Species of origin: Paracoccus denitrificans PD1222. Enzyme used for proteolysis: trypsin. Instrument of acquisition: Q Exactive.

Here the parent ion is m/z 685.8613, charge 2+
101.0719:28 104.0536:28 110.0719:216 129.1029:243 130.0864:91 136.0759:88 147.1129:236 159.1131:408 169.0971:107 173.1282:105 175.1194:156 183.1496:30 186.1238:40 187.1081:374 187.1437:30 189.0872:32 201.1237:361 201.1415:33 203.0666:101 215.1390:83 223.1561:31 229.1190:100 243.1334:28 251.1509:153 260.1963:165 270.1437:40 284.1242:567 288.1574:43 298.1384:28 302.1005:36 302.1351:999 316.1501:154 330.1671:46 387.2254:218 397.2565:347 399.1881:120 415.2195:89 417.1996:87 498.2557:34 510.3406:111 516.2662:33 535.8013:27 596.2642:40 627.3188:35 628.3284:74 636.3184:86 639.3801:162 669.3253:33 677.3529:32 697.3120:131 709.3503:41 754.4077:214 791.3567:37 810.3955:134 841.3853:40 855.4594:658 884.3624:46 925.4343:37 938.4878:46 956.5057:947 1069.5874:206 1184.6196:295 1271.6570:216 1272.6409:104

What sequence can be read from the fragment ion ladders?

Since the precursor at m/z 685.8613 has charge 2+, its neutral mass is 1369.708 Da.

y series from the C-terminal end, starting value H2O + H+ (19.018):
y1 147.1129: +128.0951 = K
y2 260.1963: +113.0834 = L/I
y3 397.2565: +137.0602 = H
y4 510.3406: +113.0841 = L/I
y5 639.3801: +129.0395 = E
y6 754.4077: +115.0276 = D
y7 855.4594: +101.0517 = T
y8 956.5057: +101.0463 = T
y9 1069.5874: +113.0817 = L/I
y10 1184.6196: +115.0322 = D
y11 1271.6570: +87.0374 = S
Beyond the last y ion, up to the whole peptide (MH+): 99.06 = V

b series, reading in from the N-terminus, initial value a proton (1.007):
b2 187.1081: +186.1008 = maybe S + V; order not shown
b3 302.1351: +115.0270 = D
b4 415.2195: +113.0844 = L/I
b5 516.2662: +101.0467 = T

Calculated mass 1369.709 Da; matched peptide VSDLTTDELHLK. The steps do not tell L from I, so the letters chosen there are not shown by the ladders.

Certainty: almost certain, 99%
Interpreted peaks: 147.1129: y1 | 260.1963: y2 | 397.2565: y3 | 510.3406: y4 | 639.3801: y5 | 754.4077: y6 | 855.4594: y7 | 956.5057: y8 | 1069.5874: y9 | 1184.6196: y10 | 1271.6570: y11 | 187.1081: b2 | 302.1351: b3 | 415.2195: b4 | 516.2662: b5 | 129.1029: y1-H2O | 130.0864: y1-NH3 | 938.4878: y8-H2O | 627.3188: y11-H2O^2 | 169.0971: b2-H2O | 284.1242: b3-H2O | 498.2557: b5-H2O | 159.1131: a2 | 387.2254: a4 | 677.3529: p-NH3^2 | 187.1437: internal-LT-CO | 201.1237: internal-DL-CO | 203.0666: internal-SD | 215.1390: internal-LT | 223.1561: internal-LH-CO | 229.1190: internal-DL | 243.1334: internal-EL | 251.1509: internal-LH | 298.1384: internal-SDL-H2O | 316.1501: internal-SDL | 330.1671: internal-DLT | 417.1996: internal-SDLT | 110.0719: imm. H